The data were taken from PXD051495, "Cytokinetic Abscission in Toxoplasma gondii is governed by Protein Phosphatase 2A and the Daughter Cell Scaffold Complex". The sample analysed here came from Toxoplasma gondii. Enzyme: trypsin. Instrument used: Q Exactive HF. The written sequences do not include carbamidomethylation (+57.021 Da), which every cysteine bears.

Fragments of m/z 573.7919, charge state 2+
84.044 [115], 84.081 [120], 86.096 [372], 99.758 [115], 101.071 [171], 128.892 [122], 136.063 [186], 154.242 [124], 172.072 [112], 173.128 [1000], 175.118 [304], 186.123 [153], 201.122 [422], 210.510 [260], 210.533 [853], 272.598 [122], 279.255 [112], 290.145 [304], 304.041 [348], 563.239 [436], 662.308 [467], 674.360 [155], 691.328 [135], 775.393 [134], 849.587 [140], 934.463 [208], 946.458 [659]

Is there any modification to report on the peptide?
No, there is none to report.

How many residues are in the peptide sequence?
Number of residues: 11.

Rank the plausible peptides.
TVGNIVTGDDR 99%

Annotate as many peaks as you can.
173.128 a2+, 946.458 y9+, 662.308 y6+, 563.239 y5+, 201.122 b2+, 86.096 imm. L/I, 175.118 y1+, 290.145 y2+, 775.393 y7+, 172.072 internal GN

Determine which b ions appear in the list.
b2.

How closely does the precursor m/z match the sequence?
The expected m/z is 573.7911, making the error +1.4 ppm.